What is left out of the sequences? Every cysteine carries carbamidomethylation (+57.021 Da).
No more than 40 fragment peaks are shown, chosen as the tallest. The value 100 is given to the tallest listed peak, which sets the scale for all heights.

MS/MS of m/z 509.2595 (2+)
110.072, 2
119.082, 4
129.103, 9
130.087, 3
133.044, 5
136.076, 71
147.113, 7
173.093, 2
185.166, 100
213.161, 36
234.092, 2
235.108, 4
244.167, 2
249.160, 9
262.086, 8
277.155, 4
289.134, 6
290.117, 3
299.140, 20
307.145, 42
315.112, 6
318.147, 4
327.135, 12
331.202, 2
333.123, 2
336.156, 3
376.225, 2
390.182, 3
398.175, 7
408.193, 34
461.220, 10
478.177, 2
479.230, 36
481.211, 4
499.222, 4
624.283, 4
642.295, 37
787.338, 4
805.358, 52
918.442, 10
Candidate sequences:
* VLYYATCK	almost certain
Modifications: only the fixed ones
Molecular formula: C47H72N10O13S
Theoretical neutral mass: 1016.5001 Da
Precursor error: +4.3 ppm
Intensity explained: 96%
Backbone bonds with an ion: 7 of 7
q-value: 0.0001
Source protein: Laminin subunit beta-3 (LAMB3, Q13751)
Location: 1165-1172
Organism: Homo sapiens
Order not fixed by the main ion series: none
Peak labels: y1-18 (129.103), y1-17 (130.087), Imm-C(cam) (133.044), Imm-Y (136.076), y1 (147.113), int(AT) (173.093), a2 (185.166), b2 (213.161), int(TC-28) (234.092), int(YA) (235.108), int(LY-28) (249.160), int(TC) (262.086), int(LY) (277.155), y2-18 (289.134), y2-17 (290.117), int(YY-28) (299.140), y2 (307.145), int(ATC-18) (315.112), int(YAT-18) (318.147), int(YY) (327.135), int(ATC) (333.123), int(YAT) (336.156), b3 (376.225), y3-18 (390.182), int(YYA) (398.175), y3 (408.193), y4-18 (461.220), y4 (479.230), int(YYAT) (499.222), y5-18 (624.283), y5 (642.295), y6 (805.358), y7 (918.442)

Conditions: The sample was obtained from Homo sapiens. Peptides were produced with trypsin as the protease. The measurements were made on Q Exactive HF.